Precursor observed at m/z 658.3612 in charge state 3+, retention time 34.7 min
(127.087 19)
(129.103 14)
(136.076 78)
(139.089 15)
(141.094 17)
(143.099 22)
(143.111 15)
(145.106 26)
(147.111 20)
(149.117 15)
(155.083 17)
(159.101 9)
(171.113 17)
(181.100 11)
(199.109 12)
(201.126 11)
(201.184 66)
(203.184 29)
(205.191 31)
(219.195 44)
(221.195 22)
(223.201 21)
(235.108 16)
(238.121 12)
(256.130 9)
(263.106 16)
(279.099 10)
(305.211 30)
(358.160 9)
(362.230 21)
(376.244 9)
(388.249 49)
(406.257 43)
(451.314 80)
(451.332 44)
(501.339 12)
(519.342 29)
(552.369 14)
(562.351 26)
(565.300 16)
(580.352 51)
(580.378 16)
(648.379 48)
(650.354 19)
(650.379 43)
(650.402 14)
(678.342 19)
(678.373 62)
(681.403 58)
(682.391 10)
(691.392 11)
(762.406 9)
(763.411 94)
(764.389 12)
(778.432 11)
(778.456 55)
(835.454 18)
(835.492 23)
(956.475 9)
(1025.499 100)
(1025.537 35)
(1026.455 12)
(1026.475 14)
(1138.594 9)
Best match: [iTRAQ8plex]-TLEDFDLGPTEK[iTRAQ8plex], 0.99
Modifications: an iTRAQ 8-plex tag on the N-terminus and an iTRAQ 8-plex tag on K12; Formula: C74[13C]14H141N19[15N]2O29; Bond coverage: 10 of 11; Protein: Citramalyl-CoA lyase (CLYBL, A0ABI7WN51); Location: 184-195; Species: Felis catus; Stretches of unproven order: F5-D6
Peak identities: 305.211: cleaved tag; 358.160: int LED; 406.257: b1; 451.314: y1; 519.342: b2; 562.351: y2-H2O; 580.352: y2; 648.379: b3; 681.403: y3; 763.411: b4; 778.456: y4; 1025.499: b6; 1138.594: b7

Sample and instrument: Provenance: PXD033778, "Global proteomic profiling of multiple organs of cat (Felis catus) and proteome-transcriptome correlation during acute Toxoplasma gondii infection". This sample is of Felis catus origin. Experimental condition: time: 7 days post-infection. For digestion, trypsin was used. Instrument for these spectra: TripleTOF 5600.